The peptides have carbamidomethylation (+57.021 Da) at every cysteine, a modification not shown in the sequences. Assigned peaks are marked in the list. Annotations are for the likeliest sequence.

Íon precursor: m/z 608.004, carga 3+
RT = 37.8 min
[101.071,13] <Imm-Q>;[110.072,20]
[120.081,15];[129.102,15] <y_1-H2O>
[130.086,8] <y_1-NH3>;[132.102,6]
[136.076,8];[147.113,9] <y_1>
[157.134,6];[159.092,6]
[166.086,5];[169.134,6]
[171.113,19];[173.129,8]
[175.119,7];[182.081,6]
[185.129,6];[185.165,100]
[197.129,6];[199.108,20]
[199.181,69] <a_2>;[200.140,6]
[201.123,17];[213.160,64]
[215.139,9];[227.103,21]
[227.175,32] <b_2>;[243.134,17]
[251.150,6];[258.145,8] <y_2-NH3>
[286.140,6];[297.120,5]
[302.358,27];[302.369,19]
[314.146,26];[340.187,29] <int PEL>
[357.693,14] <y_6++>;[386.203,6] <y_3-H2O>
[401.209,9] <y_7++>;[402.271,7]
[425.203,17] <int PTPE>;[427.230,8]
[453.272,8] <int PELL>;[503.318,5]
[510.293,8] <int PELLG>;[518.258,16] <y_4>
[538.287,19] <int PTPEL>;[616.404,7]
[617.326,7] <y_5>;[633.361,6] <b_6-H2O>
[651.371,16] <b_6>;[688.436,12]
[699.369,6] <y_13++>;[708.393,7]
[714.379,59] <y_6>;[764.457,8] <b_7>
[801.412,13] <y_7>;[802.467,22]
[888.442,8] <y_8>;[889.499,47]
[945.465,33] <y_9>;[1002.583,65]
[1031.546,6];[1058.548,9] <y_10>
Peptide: LLPTPELLGSSPVNEQK
Probability correct: 0.99
Matched intensity: 40% | Precursor neutral mass: 1820.990 Da | Order not fixed by the main ion series: P3-T4, P5-E6, N14-Q16

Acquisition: The sample was sourced from Legionella pneumophila. Protease used: trypsin. Acquisition details: instrument Q Exactive, fragmentation HCD.